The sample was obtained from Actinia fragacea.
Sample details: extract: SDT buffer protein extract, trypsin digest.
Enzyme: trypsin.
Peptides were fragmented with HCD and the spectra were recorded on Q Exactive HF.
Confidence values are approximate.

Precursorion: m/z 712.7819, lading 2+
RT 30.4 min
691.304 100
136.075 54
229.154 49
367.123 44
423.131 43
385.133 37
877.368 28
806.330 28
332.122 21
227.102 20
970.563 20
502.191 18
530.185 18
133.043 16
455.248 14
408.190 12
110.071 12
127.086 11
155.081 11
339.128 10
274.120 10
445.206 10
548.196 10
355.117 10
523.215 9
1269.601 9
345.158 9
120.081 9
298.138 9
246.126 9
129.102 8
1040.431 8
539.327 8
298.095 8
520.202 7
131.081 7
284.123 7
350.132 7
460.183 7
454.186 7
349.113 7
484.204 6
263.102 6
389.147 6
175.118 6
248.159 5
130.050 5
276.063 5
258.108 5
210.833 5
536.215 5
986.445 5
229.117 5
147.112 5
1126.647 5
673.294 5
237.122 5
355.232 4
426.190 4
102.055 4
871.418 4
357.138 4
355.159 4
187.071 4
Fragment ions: 147.11: y1 | 248.16: y2 | 408.19: y3 | 523.22: y4 | 691.30: y6 | 806.33: y7 | 877.37: y8 | 1040.43: y9 | 385.13: b4 | 548.20: b5 | 129.10: y1-H2O | 673.29: y6-H2O | 367.12: b4-H2O | 530.19: b5-H2O | 357.14: a4 | 520.20: a5 | 187.07: int. AD | 276.06: int. DC(cam) | 284.12: int. ADP | 350.13: int. YAD | 355.16: int. ADPA | 133.04: imm(C(cam)) | 136.08: imm(Y)
Possible sequences:
1) (pyro)-QDGTYADPADC(cam)TK	99%
Elemental formula: C58H85N15O25S
Error: -4.9 ppm
Bond coverage: 8 of 12
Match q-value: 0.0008
Measured neutral mass: 1423.549 Da
Order not fixed by the main ion series: Q1-T4, P8-A9
Likely co-fragmented peptide: C(cam)HGVPLVTISQGR, 2+, precursor 712.38. Ions: 175.12: y1 | 298.10: b2 | 355.12: b3 | 454.19: b4 | 970.56: y9 | 1126.65: y11